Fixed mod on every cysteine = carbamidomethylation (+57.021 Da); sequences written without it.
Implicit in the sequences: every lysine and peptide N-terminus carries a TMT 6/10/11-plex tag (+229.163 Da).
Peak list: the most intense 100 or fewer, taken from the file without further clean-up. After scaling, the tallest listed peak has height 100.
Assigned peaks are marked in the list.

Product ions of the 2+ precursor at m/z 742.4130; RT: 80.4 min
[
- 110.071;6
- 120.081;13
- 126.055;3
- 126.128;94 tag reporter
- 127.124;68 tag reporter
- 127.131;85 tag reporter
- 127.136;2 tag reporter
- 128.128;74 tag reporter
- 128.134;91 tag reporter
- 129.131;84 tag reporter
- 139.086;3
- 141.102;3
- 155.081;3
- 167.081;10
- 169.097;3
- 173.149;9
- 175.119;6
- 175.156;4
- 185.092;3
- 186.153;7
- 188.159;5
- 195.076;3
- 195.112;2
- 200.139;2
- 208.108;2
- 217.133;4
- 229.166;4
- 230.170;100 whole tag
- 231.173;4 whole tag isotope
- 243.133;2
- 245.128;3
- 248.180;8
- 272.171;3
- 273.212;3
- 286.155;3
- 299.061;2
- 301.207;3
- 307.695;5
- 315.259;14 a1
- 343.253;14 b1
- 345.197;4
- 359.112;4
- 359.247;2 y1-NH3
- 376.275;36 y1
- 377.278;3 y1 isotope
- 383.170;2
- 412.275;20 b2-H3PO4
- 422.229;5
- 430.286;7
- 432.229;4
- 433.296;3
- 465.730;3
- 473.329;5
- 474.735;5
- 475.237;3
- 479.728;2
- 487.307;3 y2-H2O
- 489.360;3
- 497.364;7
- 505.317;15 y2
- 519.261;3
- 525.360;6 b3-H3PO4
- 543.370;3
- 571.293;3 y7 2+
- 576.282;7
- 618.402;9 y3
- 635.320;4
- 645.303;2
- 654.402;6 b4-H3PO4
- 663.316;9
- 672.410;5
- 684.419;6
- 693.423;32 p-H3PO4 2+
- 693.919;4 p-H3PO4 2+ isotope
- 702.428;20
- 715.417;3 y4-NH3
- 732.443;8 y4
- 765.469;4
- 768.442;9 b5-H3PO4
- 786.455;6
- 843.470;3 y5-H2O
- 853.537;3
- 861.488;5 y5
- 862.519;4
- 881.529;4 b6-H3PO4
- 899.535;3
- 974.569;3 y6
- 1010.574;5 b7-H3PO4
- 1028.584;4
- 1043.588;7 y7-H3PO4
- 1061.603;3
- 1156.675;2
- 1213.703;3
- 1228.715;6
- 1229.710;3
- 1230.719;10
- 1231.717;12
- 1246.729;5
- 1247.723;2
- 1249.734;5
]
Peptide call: LS[Phospho]LENLEK
Conf.: very high, 99%
PTMs: phosphorylation on S2
Molecular formula: C57[13C]8H113N12[15N]2O22P
Precursor error: +0.9 ppm
Share of listed intensity explained: 72%
Bonds covered: 7 of 7

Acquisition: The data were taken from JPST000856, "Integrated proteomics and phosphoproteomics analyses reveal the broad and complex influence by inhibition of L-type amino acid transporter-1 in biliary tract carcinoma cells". Sample origin: Homo sapiens. Experimental condition: strain: HuCCT1; material: biliary tract cancer cells; extract: IMAC phosphopeptide enrichment. Digested with trypsin. What were the spectra measured on? Q Exactive.